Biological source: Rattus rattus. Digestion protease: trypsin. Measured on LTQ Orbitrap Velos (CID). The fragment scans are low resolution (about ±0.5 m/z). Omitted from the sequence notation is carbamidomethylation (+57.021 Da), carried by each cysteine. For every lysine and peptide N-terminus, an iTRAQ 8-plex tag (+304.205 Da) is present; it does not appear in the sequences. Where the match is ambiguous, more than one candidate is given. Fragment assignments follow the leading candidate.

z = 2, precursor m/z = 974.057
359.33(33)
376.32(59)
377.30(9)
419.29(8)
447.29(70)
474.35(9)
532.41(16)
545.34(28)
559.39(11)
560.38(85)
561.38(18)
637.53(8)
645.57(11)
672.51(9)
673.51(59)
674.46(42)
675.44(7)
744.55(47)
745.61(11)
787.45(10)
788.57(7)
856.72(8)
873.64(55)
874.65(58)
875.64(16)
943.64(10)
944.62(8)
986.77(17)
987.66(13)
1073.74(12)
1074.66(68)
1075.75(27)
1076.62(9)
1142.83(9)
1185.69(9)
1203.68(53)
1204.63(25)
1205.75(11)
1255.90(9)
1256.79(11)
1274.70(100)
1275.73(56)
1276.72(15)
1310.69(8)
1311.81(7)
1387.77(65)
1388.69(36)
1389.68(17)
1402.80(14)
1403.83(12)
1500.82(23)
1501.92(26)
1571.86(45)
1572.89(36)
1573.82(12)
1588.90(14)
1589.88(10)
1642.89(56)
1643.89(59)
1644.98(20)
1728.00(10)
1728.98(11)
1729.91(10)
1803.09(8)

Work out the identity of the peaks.
359.33 is y3 | 474.35 is y4 | 545.34 is y5 | 787.45 is y7 | 874.65 is y8 | 1074.66 is y10 | 1203.68 is y11 | 1274.70 is y12 | 1387.77 is y13 | 1500.82 is y14 | 1571.86 is y15 | 376.32 is b1 | 447.29 is b2 | 560.38 is b3 | 673.51 is b4 | 744.55 is b5 | 873.64 is b6 | 986.77 is b7 | 1073.74 is b8 | 1402.80 is b11 | 1588.90 is b13 | 1185.69 is y11-18 | 1255.90 is b10-18 | 419.29 is a2 | 532.41 is a3 | 645.57 is a4 | 1256.79 is y12-18 or b10-17 | 377.30 is b1+i | 561.38 is b3+i | 745.61 is b5+i | 875.64 is y8+i | 987.66 is b7+i | 1075.75 is y10+i | 1204.63 is y11+i | 1275.73 is y12+i | 1388.69 is y13+i | 1403.83 is b11+i | 1501.92 is y14+i | 1572.89 is y15+i | 1589.88 is b13+i

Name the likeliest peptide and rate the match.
{"AALLAELSSLEADALR": "very high"}

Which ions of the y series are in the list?
y3, y4, y5, y7, y8, y10, y11, y12, y13, y14 and y15.

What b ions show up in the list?
b1, b2, b3, b4, b5, b6, b7, b8, b11 and b13.

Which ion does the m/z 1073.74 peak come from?
m/z 1073.74 = b8; the first 8 residues (AALLAELS), charge 1+.

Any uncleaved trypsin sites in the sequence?
No.